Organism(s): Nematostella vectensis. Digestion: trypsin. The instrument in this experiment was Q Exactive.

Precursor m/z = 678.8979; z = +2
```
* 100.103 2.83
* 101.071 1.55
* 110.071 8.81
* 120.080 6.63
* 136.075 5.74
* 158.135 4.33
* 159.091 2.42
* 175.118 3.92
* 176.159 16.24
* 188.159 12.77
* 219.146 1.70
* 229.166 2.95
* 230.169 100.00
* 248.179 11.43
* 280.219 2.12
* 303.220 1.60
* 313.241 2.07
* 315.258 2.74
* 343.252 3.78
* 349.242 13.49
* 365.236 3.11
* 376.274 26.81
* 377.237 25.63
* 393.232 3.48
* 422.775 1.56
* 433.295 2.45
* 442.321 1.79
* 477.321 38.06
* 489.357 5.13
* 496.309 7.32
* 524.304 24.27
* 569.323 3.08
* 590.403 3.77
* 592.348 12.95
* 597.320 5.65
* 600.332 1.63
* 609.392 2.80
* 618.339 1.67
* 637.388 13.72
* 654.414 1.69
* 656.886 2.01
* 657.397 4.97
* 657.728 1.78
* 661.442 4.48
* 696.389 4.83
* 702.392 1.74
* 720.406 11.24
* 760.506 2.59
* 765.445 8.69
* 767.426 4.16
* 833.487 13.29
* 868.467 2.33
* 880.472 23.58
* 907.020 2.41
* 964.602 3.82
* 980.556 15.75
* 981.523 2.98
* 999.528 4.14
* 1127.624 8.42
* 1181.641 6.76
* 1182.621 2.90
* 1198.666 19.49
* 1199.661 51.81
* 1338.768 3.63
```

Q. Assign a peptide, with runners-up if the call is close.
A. {"[+229.1629]-FFLQDTK[+229.1629]": "near certain"}

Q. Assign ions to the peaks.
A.
ion	m/z
y1+	376.274
y2+	477.321
y3+	592.348
y4+	720.406
y5+	833.487
y6+	980.556
b1+	377.237
b2+	524.304
b3+	637.388
b4+	765.445
b5+	880.472
b6+	981.523
y4-H2O+	702.392
a1+	349.242
a2+	496.309
a3+	609.392
imm(Q)	101.071
imm(F)	120.080
cleaved tag	230.169

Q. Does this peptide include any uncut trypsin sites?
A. None were missed.